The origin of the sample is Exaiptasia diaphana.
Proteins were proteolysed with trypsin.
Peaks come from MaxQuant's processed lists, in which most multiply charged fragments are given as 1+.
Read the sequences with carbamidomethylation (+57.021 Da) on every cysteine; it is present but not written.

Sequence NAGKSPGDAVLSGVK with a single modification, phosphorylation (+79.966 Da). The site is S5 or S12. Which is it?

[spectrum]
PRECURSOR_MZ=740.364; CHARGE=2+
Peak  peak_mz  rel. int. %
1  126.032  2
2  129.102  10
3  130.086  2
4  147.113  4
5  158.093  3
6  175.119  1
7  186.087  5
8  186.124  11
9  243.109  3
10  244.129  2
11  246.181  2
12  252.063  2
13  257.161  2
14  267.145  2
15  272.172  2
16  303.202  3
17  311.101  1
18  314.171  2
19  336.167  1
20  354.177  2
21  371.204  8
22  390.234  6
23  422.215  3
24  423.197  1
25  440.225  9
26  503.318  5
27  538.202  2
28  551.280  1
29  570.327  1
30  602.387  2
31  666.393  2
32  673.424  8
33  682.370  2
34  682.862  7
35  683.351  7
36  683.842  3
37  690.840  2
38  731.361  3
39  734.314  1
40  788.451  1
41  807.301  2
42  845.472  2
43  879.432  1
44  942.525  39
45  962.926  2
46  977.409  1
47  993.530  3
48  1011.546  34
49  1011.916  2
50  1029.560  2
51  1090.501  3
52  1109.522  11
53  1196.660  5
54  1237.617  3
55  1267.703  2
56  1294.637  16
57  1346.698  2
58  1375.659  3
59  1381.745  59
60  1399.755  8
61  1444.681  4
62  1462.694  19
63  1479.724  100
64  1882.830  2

The peptide is NAGKS[Phospho]PGDAVLSGVK; the site is S5. The signal assigned to y4 at 390.234, y7 at 673.424 and y10 at 942.525 is compatible with S5 and not with S12.

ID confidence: very strong
Peaks accounted for: 129.10 = y1-H2O; 130.09 = y1-NH3; 147.11 = y1; 158.09 = a2; 186.09 = b2; 186.12 = int GK; 243.11 = b3; 244.13 = int SGV; 246.18 = y2; 257.16 = int AGK; 303.20 = y3; 354.18 = b4-NH3; 371.20 = b4; 390.23 = y4; 440.23 = b5-H3PO4; 503.32 = y5; 538.20 = b5; 570.33 = y12-H3PO4^2; 602.39 = y6; 673.42 = y7; 731.36 = precursor-H2O^2; 788.45 = y8; 807.30 = b8; 845.47 = y9; 879.43 = b10-H3PO4; 942.53 = y10; 977.41 = b10; 1011.55 = y11-H3PO4; 1090.50 = b11; 1109.52 = y11; 1196.66 = y13-H3PO4; 1237.62 = y12; 1267.70 = y14-H3PO4; 1294.64 = y13; 1479.72 = precursor